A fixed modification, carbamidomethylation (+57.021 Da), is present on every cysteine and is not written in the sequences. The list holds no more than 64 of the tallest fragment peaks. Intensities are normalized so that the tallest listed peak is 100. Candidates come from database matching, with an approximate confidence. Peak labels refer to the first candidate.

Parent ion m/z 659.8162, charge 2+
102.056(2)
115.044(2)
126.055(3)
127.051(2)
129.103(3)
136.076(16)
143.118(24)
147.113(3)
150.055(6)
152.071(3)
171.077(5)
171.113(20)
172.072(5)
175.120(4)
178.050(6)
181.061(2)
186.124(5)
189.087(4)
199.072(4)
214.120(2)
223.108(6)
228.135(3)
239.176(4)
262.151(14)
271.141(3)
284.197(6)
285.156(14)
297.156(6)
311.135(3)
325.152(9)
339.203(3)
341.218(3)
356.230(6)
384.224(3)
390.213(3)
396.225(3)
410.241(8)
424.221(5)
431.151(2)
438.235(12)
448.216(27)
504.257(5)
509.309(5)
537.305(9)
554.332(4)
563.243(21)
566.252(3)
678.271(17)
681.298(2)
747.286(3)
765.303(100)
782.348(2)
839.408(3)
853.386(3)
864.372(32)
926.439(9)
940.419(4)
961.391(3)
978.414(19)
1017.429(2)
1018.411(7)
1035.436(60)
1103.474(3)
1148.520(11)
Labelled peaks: 175.120 y(1) +R; 262.151 y(2) +S; 448.216 y(4) +GE; 563.243 y(5) +D; 678.271 y(6) +D; 765.303 y(7) +S; 864.372 y(8) +V; 978.414 y(9) +N; 1035.436 y(10) +G; 1148.520 y(11) +L; 171.113 b(2) +GL; 284.197 b(3) +L; 341.218 b(4) +G; 554.332 b(6) +NV; 747.286 y(7)-H2O; 961.391 y(9)-NH3; 1017.429 y(10)-H2O; 1018.411 y(10)-NH3; 566.252 y(11)-NH3 2+; 438.235 b(5)-NH3; 537.305 b(6)-NH3; 143.118 a(2); 172.072 int. GN; 186.124 int. NV-CO; 214.120 int. NV; 271.141 int. GNV; 285.156 int. LGN; 384.224 int. LGNV; 102.056 Imm-E
Best candidate: GLLGNVSDDGESR
Probability correct: 99%
PTMs: none | Error: +1.3 ppm | Bond coverage: 10 of 12 | Protein: Outer membrane protein beta-barrel domain-containing protein (PBR_0448, D8DUG8) | Protein positions: 422-434 | Taxon: Segatella baroniae | Precursor neutral mass: 1317.618 Da | Residues whose order the peaks leave open: G1-L2, G10-E11

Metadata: Biological source: Segatella baroniae B14. Sample details: strain: B14; material: cells; medium: M2-B. Protease used: trypsin. The measurements used Q Exactive HF as the mass spectrometer and HCD for fragmentation.